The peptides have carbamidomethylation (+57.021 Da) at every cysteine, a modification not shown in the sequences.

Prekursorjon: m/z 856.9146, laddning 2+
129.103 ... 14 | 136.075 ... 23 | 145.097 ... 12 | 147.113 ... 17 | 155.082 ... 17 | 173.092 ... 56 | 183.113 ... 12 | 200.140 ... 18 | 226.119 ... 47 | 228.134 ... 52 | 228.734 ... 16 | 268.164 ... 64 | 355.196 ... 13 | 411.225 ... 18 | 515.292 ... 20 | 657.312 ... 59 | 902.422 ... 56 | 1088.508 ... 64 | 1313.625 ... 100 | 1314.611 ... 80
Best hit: ATLNPQWNETFTYK (0.90)
PTMs: none; Monoisotopic mass: 1711.8206 Da; Precursor error: -3.5 ppm; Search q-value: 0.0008; Protein: Protein kinase C-like 2 (pkc-2, P90980); Position in protein: 220-233; Neutral mass: 1711.815 Da; Residues the ladder does not order: A1-T2, L3-N4, P5-Q6, N8-F11, T12-Y13
Fragment ions:
y1-H2O: 129.103
imm. Y: 136.075
a2: 145.097
y1: 147.113
b2-H2O: 155.082
b2: 173.092
internal LN-CO: 200.140
internal PQ: 226.119
internal LN: 228.134
b3-H2O: 268.164
y3: 411.225
y10(2+): 657.312
y7: 902.422
y8: 1088.508
y10: 1313.625

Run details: The analysed material came from Caenorhabditis elegans. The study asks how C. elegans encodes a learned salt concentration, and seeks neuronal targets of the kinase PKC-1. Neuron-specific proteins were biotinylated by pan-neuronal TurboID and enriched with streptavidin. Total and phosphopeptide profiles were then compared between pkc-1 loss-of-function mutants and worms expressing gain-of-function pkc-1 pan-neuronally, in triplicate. Conditions of this sample: material: whole animals, neuronal proteins labelled by TurboID; genotype: pan-neuronal pkc-1(A160E) gain of function; pan-neuronal TurboID; time: young adult; extract: streptavidin-enriched proteins, total peptides. Proteins were digested with trypsin. Recorded with HCD fragmentation (instrument: Q Exactive HF).